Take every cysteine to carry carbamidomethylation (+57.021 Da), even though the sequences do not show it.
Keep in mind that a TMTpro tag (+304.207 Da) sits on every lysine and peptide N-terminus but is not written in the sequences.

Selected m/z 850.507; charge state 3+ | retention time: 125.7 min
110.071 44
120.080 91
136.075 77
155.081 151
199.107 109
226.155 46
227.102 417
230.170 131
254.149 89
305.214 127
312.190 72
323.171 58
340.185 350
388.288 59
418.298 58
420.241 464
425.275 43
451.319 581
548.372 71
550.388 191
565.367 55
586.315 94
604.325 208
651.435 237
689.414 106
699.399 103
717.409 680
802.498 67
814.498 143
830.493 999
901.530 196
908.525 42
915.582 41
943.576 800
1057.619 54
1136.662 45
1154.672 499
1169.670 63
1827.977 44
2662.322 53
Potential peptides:
1) DPSILIPELIPGVSYTVK (prob. 0.99)
Theoretical neutral mass: 2548.5013 Da
Share of listed intensity explained: 89%
Taxon: Mus musculus
Identified fragments:
  136.075 imm(Y)
  155.081 PG internal
  199.107 PE-CO internal
  227.102 PE internal
  254.149 PGV internal
  305.214 cleaved tag
  340.185 IPE internal
  420.241 b1+
  451.319 y1+
  550.388 y2+
  586.315 b3-H2O+
  604.325 b3+
  651.435 y3+
  689.414 a4+
  699.399 b4-H2O+
  717.409 b4+
  802.498 a5+
  814.498 y4+
  830.493 b5+
  901.530 y5+
  915.582 a6+
  943.576 b6+
  1057.619 y7+
  1136.662 y8-H2O+
  1154.672 y8+
  1169.670 b8+

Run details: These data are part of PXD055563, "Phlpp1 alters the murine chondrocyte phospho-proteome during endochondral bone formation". Derived from Mus musculus. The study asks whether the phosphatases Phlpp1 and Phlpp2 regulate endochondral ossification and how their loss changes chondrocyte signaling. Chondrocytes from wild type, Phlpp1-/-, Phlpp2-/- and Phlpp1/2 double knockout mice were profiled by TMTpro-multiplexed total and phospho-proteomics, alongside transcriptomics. Proteins were proteolysed with trypsin. These spectra were measured on Orbitrap Fusion Lumos.